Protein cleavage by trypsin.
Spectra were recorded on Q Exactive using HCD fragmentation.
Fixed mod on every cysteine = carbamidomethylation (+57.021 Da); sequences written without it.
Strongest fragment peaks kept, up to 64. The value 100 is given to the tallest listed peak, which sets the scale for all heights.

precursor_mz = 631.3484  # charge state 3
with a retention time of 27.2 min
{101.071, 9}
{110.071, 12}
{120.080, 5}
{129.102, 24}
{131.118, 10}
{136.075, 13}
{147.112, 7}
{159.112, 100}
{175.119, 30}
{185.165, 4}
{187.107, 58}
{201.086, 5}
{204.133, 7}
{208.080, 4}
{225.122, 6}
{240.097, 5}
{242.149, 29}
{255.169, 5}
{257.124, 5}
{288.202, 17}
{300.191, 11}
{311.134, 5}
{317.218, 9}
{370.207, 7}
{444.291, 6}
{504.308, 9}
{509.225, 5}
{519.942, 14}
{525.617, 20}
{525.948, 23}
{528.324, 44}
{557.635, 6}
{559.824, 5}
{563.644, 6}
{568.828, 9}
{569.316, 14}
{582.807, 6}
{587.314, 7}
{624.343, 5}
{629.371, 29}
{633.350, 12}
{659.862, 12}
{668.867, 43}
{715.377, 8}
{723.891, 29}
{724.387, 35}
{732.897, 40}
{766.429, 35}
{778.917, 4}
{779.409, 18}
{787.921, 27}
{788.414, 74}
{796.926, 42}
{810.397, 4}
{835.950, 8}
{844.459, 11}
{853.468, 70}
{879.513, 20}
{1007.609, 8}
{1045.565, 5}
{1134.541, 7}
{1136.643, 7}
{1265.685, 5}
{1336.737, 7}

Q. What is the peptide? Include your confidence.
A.
- SVIQQAEEKLHTPQKR, secure, 99%

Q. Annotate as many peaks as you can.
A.
175.119: y1
528.324: y4
629.371: y5
766.429: y6
879.513: y7
1007.609: y8
504.308: y8++
1136.643: y9
568.828: y9++
1265.685: y10
633.350: y10++
1336.737: y11
668.867: y11++
732.897: y12++
796.926: y13++
853.468: y14++
569.316: y14+++
187.107: b2
300.191: b3
559.824: y9-H2O++
624.343: y10-H2O++
659.862: y11-H2O++
723.891: y12-H2O++
724.387: y12-NH3++
787.921: y13-H2O++
788.414: y13-NH3++
844.459: y14-H2O++
159.112: a2
201.086: AE internal
242.149: IQ internal
257.124: QQ internal
370.207: IQQ internal
101.071: immonium Q
110.071: immonium H